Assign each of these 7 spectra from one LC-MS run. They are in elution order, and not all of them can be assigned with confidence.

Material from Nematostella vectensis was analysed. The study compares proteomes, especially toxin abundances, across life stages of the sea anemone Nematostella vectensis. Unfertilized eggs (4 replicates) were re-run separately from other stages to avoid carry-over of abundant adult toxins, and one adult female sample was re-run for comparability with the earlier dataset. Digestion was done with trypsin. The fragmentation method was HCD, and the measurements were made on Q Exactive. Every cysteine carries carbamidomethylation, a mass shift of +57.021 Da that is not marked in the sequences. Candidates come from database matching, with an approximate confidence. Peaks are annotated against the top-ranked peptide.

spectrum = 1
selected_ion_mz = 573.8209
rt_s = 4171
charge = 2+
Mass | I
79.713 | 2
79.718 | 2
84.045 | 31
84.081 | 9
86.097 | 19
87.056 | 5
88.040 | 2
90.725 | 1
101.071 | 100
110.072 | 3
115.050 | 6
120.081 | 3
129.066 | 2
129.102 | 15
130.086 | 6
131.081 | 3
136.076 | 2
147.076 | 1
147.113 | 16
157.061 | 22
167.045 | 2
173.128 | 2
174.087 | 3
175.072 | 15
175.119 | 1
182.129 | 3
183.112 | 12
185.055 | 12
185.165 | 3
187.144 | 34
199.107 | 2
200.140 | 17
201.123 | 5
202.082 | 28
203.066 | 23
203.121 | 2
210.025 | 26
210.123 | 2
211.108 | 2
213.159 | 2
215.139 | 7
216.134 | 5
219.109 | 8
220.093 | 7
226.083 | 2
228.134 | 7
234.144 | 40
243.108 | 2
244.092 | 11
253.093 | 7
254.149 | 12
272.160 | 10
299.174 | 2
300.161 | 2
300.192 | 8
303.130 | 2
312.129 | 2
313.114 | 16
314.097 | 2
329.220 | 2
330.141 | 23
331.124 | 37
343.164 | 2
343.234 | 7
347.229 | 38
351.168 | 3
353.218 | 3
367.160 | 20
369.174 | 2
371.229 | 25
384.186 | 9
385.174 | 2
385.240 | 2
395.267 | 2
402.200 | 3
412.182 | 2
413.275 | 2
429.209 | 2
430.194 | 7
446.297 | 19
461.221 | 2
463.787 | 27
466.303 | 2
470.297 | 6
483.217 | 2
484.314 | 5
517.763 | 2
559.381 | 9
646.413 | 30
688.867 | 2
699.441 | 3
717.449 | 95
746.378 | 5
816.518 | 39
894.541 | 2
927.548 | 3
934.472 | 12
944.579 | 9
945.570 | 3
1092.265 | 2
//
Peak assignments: y1 +K (147.113), y2 +S (234.144), y3 +I (347.229), y4 +V (446.297), y5 +L (559.381), y6 +S (646.413), y7 +A (717.449), y8 +V (816.518), y9 +Q (944.579), b2 +SN(+0.98) (203.066), b3 +Q (331.124), b4 +V (430.194), y1-H2O (129.102), y1-NH3 (130.086), y2-H2O (216.134), y3-H2O (329.220), y7-H2O (699.441), y9-NH3 (927.548), y9-H2O 2+ (463.787), b2-H2O (185.055), b3-H2O (313.114), b3-NH3 (314.097), b4-H2O (412.182), b5-H2O (483.217), a2 (175.072), a3 (303.130), a4 (402.200), internal SL-CO (173.128), internal SL-H2O (183.112), internal LV-CO (185.165), internal QV-CO (200.140), internal SL (201.123), internal LV (213.159), internal QV (228.134), internal N(+0.98)Q (244.092), internal ASL-H2O (254.149), internal ASL (272.160), internal QVA (299.174), internal SLV (300.192), internal N(+0.98)QV (343.164), internal VASL (371.229), internal SLVI (413.275), immonium Q-NH3 (84.045), immonium K-NH3 (84.081), immonium L/I (86.097), immonium Q (101.071)
Possible identities:
1. SN(+0.98)QVASLVISK, probability 85%
2. SNQ(+0.98)VASLVISK, probability 10%
Modified residues: deamidation on N2; Intensity explained: 71%

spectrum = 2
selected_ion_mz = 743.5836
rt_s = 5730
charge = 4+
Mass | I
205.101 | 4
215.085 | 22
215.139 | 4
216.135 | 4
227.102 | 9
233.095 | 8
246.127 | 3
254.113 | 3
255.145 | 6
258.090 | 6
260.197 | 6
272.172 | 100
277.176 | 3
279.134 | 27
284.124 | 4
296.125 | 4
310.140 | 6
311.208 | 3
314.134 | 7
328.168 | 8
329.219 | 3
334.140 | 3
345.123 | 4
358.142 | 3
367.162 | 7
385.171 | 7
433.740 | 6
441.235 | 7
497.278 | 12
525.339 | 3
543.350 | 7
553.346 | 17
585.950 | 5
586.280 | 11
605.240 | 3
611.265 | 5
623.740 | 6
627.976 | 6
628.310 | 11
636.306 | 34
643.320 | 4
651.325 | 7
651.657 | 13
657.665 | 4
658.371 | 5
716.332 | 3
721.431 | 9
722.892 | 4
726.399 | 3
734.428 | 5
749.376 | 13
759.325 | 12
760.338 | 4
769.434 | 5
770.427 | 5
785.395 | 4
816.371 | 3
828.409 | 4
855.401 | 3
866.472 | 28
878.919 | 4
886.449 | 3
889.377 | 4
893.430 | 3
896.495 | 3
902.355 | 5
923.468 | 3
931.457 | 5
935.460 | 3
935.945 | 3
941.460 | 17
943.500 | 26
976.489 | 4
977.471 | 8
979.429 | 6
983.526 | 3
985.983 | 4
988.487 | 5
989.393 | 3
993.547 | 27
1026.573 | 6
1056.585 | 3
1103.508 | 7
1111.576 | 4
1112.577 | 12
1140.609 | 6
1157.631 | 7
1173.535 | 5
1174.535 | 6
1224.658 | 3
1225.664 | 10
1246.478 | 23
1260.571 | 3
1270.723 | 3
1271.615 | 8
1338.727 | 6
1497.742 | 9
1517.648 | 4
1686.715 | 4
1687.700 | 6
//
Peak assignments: y2 +PR (272.172), y10 (1173.535), y11 +S (1260.571), y13 +PC (1517.648), y13 2+ (759.325), y17 2+ (979.429), y2-NH3 (255.145), y10 13C (1174.535)
Possible identities:
1. SAMSTYVCLPTELPCSPTSSNHYDPR isolated at M+1, probability 55%

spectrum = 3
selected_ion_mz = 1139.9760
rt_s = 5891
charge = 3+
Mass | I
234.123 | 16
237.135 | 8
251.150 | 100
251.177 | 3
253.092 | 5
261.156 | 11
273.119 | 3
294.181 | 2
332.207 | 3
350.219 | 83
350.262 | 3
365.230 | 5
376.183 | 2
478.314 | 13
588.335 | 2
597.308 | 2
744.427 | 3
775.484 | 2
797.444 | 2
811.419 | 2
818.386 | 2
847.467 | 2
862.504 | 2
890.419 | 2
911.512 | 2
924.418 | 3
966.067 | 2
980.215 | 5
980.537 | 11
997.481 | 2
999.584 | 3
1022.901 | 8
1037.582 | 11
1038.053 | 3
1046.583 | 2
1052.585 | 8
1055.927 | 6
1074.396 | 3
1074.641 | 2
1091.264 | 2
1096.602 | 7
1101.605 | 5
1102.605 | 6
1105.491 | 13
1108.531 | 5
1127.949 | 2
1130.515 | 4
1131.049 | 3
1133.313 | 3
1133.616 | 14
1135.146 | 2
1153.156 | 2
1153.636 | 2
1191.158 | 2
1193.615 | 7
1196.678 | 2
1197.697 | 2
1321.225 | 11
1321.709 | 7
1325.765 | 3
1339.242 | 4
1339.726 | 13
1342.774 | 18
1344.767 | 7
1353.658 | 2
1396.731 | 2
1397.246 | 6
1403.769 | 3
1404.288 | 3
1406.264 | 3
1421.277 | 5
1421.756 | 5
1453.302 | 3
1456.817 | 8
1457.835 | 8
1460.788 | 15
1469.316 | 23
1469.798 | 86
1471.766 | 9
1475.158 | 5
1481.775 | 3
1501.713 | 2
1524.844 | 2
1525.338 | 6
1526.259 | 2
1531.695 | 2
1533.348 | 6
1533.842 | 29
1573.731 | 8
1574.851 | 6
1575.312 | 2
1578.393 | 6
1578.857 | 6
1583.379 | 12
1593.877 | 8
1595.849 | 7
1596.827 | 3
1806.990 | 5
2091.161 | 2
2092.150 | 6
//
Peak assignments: y2 +NK (261.156), y3 +D (376.183), y5 +LV (588.335), y7 +GV (744.427), y9 +RV (999.584), y12 +PFV (1342.774), y13 +N (1456.817), y14 +H (1593.877), y14 2+ (797.444), y16 +NV (1806.990), y19 +GQ(+0.98)V (2092.150), y19 2+ (1046.583), y21 2+ +TL (1153.636), y24 2+ +STF (1321.225), y26 2+ +SI (1421.277), y27 2+ +P (1469.798), y28 2+ +K (1533.842), y28 3+ (1022.901), y29 2+ +V (1583.379), y29 3+ (1055.927), y30 3+ +H (1101.605), b2 +LH (251.150), b3 +V (350.219), b4 +K (478.314), b7 +PSI (775.484), b8 +S (862.504), b18 2+ (980.537), b29 2+ (1578.393), y12-NH3 (1325.765), y19-NH3 2+ (1038.053), y27-H2O 2+ (1460.788), y28-H2O 2+ (1524.844), y28-NH3 2+ (1525.338), y29-NH3 2+ (1574.851), b3-H2O (332.207), b26-NH3 2+ (1406.264), parent-H2O 3+ (1133.313), parent-NH3 3+ (1133.616), internal HV (237.135), internal HVK (365.230)
Possible identities:
1. LHVKPSISTFTLGQ(+0.98)VNVHNPFVRVGVLVDNK isolated at M+2, probability 65%
2. LHVKPSISTFTLGQVN(+0.98)VHNPFVRVGVLVDNK isolated at M+2, probability 20%

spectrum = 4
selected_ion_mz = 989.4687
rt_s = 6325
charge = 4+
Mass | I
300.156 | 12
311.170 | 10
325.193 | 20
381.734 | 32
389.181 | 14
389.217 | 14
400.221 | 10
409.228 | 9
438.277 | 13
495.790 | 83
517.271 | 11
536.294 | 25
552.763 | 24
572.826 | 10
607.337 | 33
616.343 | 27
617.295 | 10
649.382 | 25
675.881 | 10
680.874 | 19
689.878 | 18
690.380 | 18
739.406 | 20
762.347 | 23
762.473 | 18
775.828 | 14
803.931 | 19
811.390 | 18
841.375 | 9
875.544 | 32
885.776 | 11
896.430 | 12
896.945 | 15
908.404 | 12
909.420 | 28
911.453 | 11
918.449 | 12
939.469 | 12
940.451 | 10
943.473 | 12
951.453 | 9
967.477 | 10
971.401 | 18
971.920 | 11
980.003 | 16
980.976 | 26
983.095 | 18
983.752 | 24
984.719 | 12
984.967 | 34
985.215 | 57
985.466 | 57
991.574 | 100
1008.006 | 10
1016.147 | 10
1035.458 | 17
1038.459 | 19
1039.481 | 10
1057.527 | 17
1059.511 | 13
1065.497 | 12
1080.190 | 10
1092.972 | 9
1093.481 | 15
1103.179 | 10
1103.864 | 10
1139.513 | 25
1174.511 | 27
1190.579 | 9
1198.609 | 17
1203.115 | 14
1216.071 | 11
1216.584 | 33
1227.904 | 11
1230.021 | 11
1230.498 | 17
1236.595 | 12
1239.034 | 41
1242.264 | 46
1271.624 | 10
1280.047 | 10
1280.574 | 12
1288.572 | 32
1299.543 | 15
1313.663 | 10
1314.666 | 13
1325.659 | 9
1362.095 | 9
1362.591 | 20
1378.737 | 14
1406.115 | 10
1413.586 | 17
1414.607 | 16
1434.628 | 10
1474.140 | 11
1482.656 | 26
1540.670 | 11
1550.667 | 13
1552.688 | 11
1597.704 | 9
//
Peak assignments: y3 +NQK (389.217), y4 +Q (517.271), y6 +NM (762.347), y7 +F (909.420), y8 +E (1038.459), y9 +T (1139.513), y10 +C (1299.543), y11 +N (1413.586), y12 +H (1550.667), y12 2+ (775.828), y15 2+ +YVE (971.401), y16 2+ +K (1035.458), y17 2+ +D (1092.972), y18 2+ +Y (1174.511), y19 2+ +E (1239.034), y20 2+ +V (1288.572), y21 2+ +F (1362.095), y21 3+ (908.404), y24 2+ +PGS (1482.656), b4 (536.294), b5 +L (649.382), b5 2+ (325.193), b6 +L (762.473), b6 2+ (381.734), b7 +L (875.544), b7 2+ (438.277), b8 2+ +D (495.790), b10 2+ +PG (572.826), b11 2+ +S (616.343), b12 +F (1378.737), b12 2+ (689.878), b13 2+ +V (739.406), b14 2+ +E (803.931), b22 3+ (885.776), y19-H2O 2+ (1230.021), y19-NH3 2+ (1230.498), y20-NH3 2+ (1280.047), y24-NH3 2+ (1474.140), b11-H2O 2+ (607.337), b12-H2O 2+ (680.874), parent-H2O 4+ (984.719), parent-NH3 4+ (984.967), internal PGSF (389.181), internal PGSFVE (617.295), b12 2+ 13C (690.380), parent-NH3 4+ 13C (985.215), parent-NH3 4+ 13C2 (985.466), y17 2+ 13C (1093.481), y21 2+ 13C (1362.591)
Possible identities:
1. ERLHLLLDPGSFVEYDKYVEHNCTEFNMQNQK isolated at M+1, probability 99%
Modified residues: only the fixed ones; Intensity explained: 58%; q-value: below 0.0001

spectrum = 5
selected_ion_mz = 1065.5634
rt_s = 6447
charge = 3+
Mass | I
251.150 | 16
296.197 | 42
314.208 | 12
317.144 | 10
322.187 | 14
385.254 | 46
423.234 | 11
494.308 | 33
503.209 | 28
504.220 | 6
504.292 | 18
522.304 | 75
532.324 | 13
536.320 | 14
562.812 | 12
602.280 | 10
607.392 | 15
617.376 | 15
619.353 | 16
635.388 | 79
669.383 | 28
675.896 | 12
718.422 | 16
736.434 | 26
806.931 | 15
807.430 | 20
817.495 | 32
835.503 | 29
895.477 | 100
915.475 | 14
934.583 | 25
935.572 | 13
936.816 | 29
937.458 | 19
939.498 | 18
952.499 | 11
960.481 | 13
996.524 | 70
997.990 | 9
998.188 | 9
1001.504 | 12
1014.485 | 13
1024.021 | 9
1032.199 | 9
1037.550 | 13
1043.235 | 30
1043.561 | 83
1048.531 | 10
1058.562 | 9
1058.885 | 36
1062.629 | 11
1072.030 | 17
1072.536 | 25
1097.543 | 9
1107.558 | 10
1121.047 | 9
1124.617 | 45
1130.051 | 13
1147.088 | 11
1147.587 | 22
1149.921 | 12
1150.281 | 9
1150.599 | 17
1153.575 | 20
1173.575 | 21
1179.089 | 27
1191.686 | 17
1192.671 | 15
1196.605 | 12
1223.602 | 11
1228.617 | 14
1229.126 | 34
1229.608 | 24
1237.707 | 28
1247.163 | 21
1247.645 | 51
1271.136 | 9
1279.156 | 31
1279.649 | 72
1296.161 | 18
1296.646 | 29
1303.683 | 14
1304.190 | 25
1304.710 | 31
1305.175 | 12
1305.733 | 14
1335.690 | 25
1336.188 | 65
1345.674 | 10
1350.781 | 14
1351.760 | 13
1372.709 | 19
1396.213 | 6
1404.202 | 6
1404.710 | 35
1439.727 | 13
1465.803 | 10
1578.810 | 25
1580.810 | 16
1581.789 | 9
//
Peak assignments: y3 +PIR (385.254), y4 +F (532.324), y5 +H (669.383), y7 +PE (895.477), y8 +T (996.524), y9 +K (1124.617), y9 2+ (562.812), y10 +L (1237.707), y10 2+ (619.353), y11 +L (1350.781), y11 2+ (675.896), y12 +D (1465.803), y13 2+ +M(+15.99) (806.931), y19 2+ (1179.089), y20 2+ +V (1228.617), y21 2+ +T (1279.156), y22 2+ +L (1335.690), y24 2+ +AH (1439.727), b3 +VTL (314.208), b5 +AH (522.304), b6 +L (635.388), b7 +T (736.434), b8 +V (835.503), b9 +V (934.583), b10 +Q (1062.629), b11 +E (1191.686), b24 2+ (1404.202), y18-NH3 2+ (1121.047), y19-CH4SO 2+ (1147.088), y22-CH4SO 2+ (1303.683), b3-H2O (296.197), b5-H2O (504.292), b6-H2O (617.376), b7-H2O (718.422), b8-H2O (817.495), a5 (494.308), a6 (607.392), parent-H2O 3+ (1058.562), parent-NH3 3+ (1058.885), internal HL (251.150), internal LAH (322.187), internal TLAH (423.234), y13 2+ 13C (807.430), y19-CH4SO 2+ 13C (1147.587), y20 2+ 13C (1229.126), y21 2+ 13C (1279.649), y22-CH4SO 2+ 13C (1304.190), y22 2+ 13C (1336.188), b24 2+ 13C (1404.710)
Possible identities:
1. VTLAHLTVVQELCDM(+15.99)DLLKTPEHFPIR isolated at M+3, probability 99%
Modified residues: oxidation on M15; Intensity explained: 61%; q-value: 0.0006

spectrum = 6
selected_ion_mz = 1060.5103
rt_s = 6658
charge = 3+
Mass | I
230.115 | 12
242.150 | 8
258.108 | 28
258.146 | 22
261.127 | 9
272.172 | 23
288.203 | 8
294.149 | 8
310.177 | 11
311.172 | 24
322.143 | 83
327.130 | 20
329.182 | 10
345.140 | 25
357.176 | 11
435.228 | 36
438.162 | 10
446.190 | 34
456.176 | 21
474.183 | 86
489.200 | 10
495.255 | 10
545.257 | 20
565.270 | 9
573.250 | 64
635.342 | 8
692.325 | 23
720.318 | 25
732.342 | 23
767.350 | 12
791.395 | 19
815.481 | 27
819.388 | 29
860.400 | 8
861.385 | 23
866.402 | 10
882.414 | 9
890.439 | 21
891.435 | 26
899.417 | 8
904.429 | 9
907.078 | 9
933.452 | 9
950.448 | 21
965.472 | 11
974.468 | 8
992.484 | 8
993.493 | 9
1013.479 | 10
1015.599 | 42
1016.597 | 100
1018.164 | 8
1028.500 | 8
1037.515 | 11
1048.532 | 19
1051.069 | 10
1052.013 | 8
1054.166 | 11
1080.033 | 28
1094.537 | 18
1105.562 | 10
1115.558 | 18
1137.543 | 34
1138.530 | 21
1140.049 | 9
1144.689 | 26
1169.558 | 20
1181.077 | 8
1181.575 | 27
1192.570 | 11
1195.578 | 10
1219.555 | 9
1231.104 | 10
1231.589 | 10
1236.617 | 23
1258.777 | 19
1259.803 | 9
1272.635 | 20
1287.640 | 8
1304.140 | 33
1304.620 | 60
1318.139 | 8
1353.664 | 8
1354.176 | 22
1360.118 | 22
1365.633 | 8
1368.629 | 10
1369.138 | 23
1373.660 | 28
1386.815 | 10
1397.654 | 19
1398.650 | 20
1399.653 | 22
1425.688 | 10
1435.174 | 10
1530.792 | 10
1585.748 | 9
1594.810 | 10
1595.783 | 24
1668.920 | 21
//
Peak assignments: y2 +M(+15.99)K (294.149), y5 +VEI (635.342), y8 +CGI (965.472), y10 +GF (1169.558), y14 (1594.810), y19 2+ (1080.033), y20 2+ +A (1115.558), y21 2+ +M (1181.077), y23 2+ +FV (1304.140), y24 2+ +V (1353.664), b3 +(+27.99)-TSQ (345.140), b4 +E (474.183), b5 +V (573.250), b6 +F (720.318), b7 +V (819.388), b14 (1585.748), y9-H2O (1094.537), y14-CH4SO (1530.792), b3-H2O (327.130), b4-H2O (456.176), b17-NH3 2+ (933.452), b26-NH3 2+ (1435.174), a4 (446.190), a5 (545.257), a6 (692.325), a7 (791.395), internal SIQ-H2O (311.172), internal SIQ (329.182), internal QEV (357.176), internal PHSKD (565.270), y24 2+ 13C (1354.176)
Possible identities:
1. (+27.99)-TSQEVFVMAPHSKDPSIQGFCGIVEIM(+15.99)K, probability 40%

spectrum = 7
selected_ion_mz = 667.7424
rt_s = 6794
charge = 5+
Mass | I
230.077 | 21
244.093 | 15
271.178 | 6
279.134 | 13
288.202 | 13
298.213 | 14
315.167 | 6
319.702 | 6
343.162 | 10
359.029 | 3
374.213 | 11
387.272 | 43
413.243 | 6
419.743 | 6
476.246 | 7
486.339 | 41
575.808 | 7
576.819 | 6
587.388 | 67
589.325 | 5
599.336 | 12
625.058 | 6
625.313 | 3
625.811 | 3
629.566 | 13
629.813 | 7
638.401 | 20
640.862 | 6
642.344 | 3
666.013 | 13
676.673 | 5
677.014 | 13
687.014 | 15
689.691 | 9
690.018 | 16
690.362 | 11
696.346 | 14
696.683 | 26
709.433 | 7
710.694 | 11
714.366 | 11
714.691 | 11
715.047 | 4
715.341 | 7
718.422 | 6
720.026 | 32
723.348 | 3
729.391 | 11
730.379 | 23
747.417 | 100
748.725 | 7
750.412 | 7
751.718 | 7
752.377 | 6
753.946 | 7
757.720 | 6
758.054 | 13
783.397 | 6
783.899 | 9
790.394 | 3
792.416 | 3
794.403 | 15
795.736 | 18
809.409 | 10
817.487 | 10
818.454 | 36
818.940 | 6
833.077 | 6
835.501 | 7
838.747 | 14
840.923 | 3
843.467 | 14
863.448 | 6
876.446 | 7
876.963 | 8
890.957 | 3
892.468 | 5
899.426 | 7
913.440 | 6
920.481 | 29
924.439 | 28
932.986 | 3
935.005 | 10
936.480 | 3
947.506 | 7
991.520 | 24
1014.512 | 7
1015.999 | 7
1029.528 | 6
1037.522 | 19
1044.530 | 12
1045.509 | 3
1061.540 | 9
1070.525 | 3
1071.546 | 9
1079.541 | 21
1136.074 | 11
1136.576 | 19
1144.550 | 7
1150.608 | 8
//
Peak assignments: y2 +IR (288.202), y3 +V (387.272), y4 +V (486.339), y5 +T (587.388), y6 +C (747.417), y6 2+ (374.213), y7 +A (818.454), y8 +E (947.506), y9 +N (1061.540), b5 (599.336), b6 +M (730.379), b7 +I (843.467), b9 +GE (1029.528), b10 +D (1144.550), b18 3+ (696.346), b19 2+ +A (1079.541), b19 3+ (720.026), b20 2+ +L (1136.074), b20 3+ (757.720), b21 3+ +N (795.736), b22 3+ +E (838.747), y2-NH3 (271.178), y13-NH3 2+ (723.348), b19-H2O 2+ (1070.525), internal NE (244.093), b18 3+ 13C (696.683), b20 3+ 13C (758.054), b20 2+ 13C (1136.576)
Possible identities:
1. KIEEVMIGEDKLIHFSGCALNEACTVVIR isolated at M+3, probability 98%
Modified residues: only the fixed ones; Intensity explained: 48%; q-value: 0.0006